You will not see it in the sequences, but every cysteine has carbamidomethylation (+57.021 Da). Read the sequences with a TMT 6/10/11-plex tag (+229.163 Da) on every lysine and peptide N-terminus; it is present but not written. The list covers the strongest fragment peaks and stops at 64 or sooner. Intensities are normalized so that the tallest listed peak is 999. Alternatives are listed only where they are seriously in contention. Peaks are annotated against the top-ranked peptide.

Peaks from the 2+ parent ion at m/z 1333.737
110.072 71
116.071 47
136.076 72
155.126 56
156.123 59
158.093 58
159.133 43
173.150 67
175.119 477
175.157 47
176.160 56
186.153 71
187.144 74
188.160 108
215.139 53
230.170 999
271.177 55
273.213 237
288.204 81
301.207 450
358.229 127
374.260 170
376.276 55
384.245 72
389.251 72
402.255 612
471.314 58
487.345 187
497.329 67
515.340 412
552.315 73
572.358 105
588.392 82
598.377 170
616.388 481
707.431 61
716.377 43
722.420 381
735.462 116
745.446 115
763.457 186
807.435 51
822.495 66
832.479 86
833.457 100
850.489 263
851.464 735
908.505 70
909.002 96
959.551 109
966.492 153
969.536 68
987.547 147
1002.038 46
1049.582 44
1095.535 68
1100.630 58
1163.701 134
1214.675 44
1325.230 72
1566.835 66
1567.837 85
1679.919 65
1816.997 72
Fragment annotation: 175.119: y1 +R, 288.204: y2 +I, 389.251: y3 +T, 552.315: y4 +Y, 722.420: y6 +GL, 851.464: y7 +E, 966.492: y8 +D, 1095.535: y9 +E, 1566.835: y11 +NK, 1679.919: y12 +L, 301.207: b1 +A, 402.255: b2 +T, 515.340: b3 +L, 616.388: b4 +T, 763.457: b5 +F, 850.489: b6 +S, 987.547: b7 +H, 1100.630: b8 +L, 1214.675: b9 +N, 908.505: b12^2+ +KED, 158.093: y1-NH3, 271.177: y2-NH3, 833.457: y7-H2O, 384.245: b2-H2O, 497.329: b3-H2O, 598.377: b4-H2O, 745.446: b5-H2O, 832.479: b6-H2O, 969.536: b7-H2O, 273.213: a1, 374.260: a2, 487.345: a3, 588.392: a4, 735.462: a5, 822.495: a6, 959.551: a7, 1325.230: precursor-NH3^2+, 187.144: int(TL-CO), 215.139: int(TL), 716.377: int(NKED), 110.072: immonium H, 136.076: immonium Y, 230.170: cleaved tag, 909.002: b12^2+ 13C, 1567.837: y11 13C
Ranked matches:
1) ATLTFSHLNKEDEGLYTIR [99%]
Modified residues: only the fixed ones
Cleavages seen: 17 of 18
Protein match: Myomesin-1 (Myom1, Q62234)
Protein's organism: Mus musculus
Neutral mass: 2665.459 Da

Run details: Species: Mus musculus. Sample conditions: material: skeletal muscle. Peptides were generated by digestion with trypsin. Instrument of acquisition: Q Exactive HF.